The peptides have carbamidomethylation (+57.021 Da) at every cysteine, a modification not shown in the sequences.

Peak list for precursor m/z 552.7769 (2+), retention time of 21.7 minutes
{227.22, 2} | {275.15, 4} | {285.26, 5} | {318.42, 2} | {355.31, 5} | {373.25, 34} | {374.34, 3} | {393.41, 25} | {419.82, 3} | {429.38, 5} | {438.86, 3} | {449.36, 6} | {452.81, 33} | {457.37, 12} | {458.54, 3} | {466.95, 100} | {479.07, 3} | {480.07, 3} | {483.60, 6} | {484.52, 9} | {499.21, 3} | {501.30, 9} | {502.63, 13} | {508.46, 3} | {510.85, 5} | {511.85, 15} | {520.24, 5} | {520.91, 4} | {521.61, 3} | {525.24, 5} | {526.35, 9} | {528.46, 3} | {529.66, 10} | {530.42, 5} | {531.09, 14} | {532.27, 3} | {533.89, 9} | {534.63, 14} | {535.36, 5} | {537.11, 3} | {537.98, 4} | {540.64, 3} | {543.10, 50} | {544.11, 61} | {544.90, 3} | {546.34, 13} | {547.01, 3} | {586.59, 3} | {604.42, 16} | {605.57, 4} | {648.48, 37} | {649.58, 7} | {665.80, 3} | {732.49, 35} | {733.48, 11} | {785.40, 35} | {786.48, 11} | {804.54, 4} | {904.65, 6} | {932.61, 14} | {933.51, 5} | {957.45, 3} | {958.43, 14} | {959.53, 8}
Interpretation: TAFHFQPEK [very strong]
Modifications: none | Theoretical neutral mass: 1103.5400 Da | Explained intensity: 62% | Backbone bonds with an ion: 7 of 8 | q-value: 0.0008 | Neutral mass: 1103.539 Da
Identified fragments:
466.95	y7++
544.11	prec-H2O++
648.48	y5
732.49	b6
785.40	y6
373.25	y3
393.41	y6++
604.42	b5
932.61	y7
958.43	b8
502.63	y8++
457.37	b4
786.48	y6 isotope
733.48	b6 isotope
501.30	y4
959.53	b8 isotope
649.58	y5 isotope
429.38	a4
933.51	y7 isotope
355.31	y3-H2O
605.57	b5 isotope
374.34	y3 isotope
458.54	b4 isotope

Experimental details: Sample details: organism: Glycine max. Proteolysis: trypsin. Acquired on LTQ Orbitrap. Fragment masses are of low resolution, good to about 0.5 m/z.